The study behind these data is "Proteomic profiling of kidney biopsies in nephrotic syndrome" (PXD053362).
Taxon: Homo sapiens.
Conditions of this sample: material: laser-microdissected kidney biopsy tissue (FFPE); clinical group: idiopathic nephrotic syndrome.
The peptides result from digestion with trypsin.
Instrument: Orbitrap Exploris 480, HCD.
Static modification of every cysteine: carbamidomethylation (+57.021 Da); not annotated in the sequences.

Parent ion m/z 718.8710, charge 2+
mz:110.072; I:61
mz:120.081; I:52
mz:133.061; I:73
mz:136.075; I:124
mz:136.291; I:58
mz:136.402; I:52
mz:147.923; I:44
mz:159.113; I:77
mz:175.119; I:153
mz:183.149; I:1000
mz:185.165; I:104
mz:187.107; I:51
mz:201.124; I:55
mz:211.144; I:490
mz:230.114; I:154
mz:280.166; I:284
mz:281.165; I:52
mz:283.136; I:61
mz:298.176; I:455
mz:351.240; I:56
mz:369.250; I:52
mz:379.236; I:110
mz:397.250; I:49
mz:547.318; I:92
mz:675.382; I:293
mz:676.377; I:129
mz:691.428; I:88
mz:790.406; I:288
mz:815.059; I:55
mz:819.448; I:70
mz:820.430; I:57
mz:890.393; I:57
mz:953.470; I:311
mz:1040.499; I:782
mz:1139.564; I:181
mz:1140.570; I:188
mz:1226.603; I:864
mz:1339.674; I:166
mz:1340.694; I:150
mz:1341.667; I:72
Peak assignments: [(175.119, "y1"), (547.318, "y5"), (675.382, "y6"), (790.406, "y7"), (953.470, "y8"), (1040.499, "y9"), (1139.564, "y10"), (1226.603, "y11"), (1339.674, "y12"), (211.144, "b2"), (298.176, "b3"), (397.250, "b4"), (280.166, "b3-H2O"), (379.236, "b4-H2O"), (183.149, "a2"), (369.250, "a4"), (159.113, "internal SV-CO"), (187.107, "internal SV"), (201.124, "internal LS"), (136.075, "imm Y"), (1140.570, "y10 iso1")]
Matches:
1) PLSVSYDQATSLR 99%
Monoisotopic mass: 1435.7307 Da
Mass error: -2.3 ppm
Backbone bonds with an ion: 9 of 12
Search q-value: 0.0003
Protein: Carbonic anhydrase 2 (CA2, P00918)
Position in protein: 46-58
Species: Homo sapiens
Observed mass: 1435.727 Da
Stretches of unproven order: A9-L12